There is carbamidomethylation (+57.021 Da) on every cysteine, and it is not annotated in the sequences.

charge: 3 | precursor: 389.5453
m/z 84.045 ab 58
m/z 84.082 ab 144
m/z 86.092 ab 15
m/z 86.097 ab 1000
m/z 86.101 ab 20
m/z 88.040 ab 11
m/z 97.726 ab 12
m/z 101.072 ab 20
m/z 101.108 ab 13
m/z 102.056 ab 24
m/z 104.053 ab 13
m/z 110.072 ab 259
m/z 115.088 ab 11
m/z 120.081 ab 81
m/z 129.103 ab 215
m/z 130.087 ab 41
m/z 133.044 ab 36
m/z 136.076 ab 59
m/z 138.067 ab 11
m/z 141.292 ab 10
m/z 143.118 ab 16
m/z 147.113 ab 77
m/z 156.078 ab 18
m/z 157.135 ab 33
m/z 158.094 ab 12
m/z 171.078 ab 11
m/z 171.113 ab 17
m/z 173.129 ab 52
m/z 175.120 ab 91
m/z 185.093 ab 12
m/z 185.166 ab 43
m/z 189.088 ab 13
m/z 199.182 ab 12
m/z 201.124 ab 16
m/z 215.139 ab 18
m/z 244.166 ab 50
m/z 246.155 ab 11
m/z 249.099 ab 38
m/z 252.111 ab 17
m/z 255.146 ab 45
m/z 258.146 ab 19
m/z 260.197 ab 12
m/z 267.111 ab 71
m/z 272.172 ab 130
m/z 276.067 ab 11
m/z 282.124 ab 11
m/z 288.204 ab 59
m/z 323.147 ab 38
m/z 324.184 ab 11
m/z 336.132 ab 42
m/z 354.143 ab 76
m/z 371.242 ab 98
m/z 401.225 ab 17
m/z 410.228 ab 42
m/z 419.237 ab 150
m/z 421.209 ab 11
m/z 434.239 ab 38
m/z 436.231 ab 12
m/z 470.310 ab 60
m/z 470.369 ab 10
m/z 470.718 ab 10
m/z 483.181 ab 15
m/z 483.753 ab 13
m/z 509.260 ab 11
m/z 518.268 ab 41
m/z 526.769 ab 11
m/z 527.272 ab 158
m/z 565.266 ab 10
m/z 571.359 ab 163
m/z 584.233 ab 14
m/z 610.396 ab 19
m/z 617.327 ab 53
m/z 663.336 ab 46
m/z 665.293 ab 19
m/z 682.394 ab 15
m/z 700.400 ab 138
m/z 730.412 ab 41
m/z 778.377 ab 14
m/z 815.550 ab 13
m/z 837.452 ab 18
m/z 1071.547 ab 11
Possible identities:
* LSEHETVVPR	0.99
Mods: none
Molecular formula: C50H83N15O17
Calculated mass: 1165.6091 Da
Mass error: +4.2 ppm
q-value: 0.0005
From protein: Large ribosomal subunit protein uL22 (NEMVEDRAFT_v1g162224, A7RSF0)
Location: 152-161
Taxon: Nematostella vectensis
Measured neutral mass: 1165.614 Da
Matched peaks: 84.045 -> Imm-E-H2O; 86.097 -> Imm-L/I; 102.056 -> Imm-E; 110.072 -> Imm-H; 158.094 -> y1-NH3; 173.129 -> a2; 175.120 -> y1; 201.124 -> b2; 249.099 -> internal-EH-H2O; 255.146 -> y2-NH3; 267.111 -> internal-EH; 272.172 -> y2; 336.132 -> internal-SEH-H2O; 354.143 -> internal-SEH; 371.242 -> y3; 410.228 -> y7-H2O++; 419.237 -> y7++; 470.310 -> y4; 483.753 -> y8++; 518.268 -> y9-H2O++; 527.272 -> y9++; 571.359 -> y5; 682.394 -> y6-H2O; 700.400 -> y6; 778.377 -> b7-H2O; 837.452 -> y7

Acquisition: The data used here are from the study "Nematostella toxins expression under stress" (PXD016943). The sample was taken from Nematostella vectensis. Three female polyps per tube frozen in liquid nitrogen, lysed in 8 M urea/400 mM ammonium bicarbonate, centrifuged, BCA assay; 10 µg protein analysed by LC-MS/MS on Q Exactive Plus, label-free quantification, technical triplicates. Conditions of this sample: material: whole polyps (3 females pooled); strain: North Carolina population; treatment: control (20 °C, normal conditions). Cleavage enzyme: trypsin. Which fragmentation method? HCD.